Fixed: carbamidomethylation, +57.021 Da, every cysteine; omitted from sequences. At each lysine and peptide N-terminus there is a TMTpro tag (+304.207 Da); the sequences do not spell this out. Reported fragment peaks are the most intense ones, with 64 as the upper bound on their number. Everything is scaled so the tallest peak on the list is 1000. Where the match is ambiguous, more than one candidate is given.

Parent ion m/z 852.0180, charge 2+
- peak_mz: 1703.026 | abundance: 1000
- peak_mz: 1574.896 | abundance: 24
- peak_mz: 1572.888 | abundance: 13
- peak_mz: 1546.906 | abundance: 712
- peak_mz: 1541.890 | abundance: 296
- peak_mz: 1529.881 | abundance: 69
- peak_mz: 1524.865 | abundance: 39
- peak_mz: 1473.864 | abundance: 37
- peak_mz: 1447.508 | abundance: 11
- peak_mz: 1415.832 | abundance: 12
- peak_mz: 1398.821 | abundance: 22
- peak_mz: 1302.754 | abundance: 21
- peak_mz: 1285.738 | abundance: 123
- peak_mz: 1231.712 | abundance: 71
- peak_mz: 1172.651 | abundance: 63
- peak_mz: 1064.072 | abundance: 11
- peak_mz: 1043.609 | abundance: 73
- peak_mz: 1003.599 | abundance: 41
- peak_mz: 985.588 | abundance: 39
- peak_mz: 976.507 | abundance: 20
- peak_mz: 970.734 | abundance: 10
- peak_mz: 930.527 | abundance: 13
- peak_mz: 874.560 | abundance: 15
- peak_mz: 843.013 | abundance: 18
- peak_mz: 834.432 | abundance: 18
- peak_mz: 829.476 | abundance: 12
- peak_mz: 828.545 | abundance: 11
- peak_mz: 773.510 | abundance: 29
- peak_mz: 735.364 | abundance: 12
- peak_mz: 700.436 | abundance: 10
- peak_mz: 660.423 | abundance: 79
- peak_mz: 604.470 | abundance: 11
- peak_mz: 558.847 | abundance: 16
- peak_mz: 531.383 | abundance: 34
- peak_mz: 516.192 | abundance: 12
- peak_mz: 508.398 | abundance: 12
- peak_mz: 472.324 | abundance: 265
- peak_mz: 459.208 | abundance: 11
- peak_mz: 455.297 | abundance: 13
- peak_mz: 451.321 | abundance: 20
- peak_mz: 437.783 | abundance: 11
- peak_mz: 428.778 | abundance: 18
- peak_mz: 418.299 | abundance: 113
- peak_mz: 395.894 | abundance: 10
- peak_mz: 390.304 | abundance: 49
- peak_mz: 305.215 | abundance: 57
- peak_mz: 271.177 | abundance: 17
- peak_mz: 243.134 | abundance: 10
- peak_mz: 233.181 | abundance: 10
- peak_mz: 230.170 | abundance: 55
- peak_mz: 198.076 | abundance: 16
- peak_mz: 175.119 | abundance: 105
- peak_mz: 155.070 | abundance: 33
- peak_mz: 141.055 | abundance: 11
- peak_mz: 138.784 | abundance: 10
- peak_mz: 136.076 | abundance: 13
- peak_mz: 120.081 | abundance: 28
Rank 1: LLELTEIDALLR (confident, 99%)
Precursor mass error: +0.8 ppm; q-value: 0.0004; Protein's organism: Python bivittatus; Precursor neutral mass: 1702.021 Da
Assigned peaks: y1 = 175.119, y2-NH3 = 271.177, cleaved tag = 305.215, a1 = 390.304, b1 = 418.299, y4-NH3 = 455.297, internal TEID = 459.208, y4 = 472.324, b2 = 531.383, b3 = 660.423, y6 = 700.436, b4 = 773.510, y7 = 829.476, p-H2O^2 = 843.013, b5 = 874.560, y8 = 930.527, b6-H2O = 985.588, b6 = 1003.599, y9 = 1043.609, y10 = 1172.651, b8 = 1231.712, y11 = 1285.738, b9 = 1302.754, b10 = 1415.832, p = 1703.026

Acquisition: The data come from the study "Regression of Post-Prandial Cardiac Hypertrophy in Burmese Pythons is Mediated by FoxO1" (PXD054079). Sampled organism(s): Python bivittatus. Recorded for this sample: material: heart ventricle tissue; mixed: pooled feeding timepoints (TMT multiplex). Proteolysis: trypsin. Instrument of acquisition: Q Exactive HF-X. The peak lists were processed by MaxQuant, which moves fragments of known charge to their 1+ m/z.